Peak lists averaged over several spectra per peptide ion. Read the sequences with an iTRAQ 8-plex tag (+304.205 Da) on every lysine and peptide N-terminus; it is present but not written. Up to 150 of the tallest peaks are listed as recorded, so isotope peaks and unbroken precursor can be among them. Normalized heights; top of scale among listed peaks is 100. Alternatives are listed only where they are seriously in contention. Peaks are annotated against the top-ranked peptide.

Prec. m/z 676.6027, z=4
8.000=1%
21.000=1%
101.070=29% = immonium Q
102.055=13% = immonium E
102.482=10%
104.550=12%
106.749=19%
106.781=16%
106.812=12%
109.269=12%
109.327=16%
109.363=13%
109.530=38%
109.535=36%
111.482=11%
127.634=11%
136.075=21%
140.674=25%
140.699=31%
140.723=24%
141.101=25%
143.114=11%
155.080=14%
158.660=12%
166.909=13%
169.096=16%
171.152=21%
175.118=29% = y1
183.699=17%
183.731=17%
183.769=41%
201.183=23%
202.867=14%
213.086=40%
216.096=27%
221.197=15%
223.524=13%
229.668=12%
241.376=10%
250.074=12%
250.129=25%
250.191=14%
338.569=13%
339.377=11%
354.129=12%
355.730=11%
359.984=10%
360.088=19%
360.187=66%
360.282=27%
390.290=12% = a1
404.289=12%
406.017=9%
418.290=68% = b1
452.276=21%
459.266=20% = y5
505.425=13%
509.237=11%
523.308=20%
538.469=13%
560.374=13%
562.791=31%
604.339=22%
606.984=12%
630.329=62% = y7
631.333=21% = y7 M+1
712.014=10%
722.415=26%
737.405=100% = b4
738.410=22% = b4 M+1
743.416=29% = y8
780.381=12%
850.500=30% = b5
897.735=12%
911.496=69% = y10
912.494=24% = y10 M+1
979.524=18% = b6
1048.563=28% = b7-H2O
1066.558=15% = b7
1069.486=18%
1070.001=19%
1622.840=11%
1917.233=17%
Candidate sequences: {"LGFDLESVASQEPDPALGNGGLGR": 0.90}
Monoisotopic mass: 2702.3818 Da | Protein: Alpha-glucan phosphorylase 1 (PHS1, Q9LIB2) | Taxon: Arabidopsis thaliana | Order not fixed by the main ion series: G2-D4, V8-D14, P15-A16, G18-N19, G20-G23

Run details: The material is from Arabidopsis thaliana. Tandem mass spectra were obtained by HCD.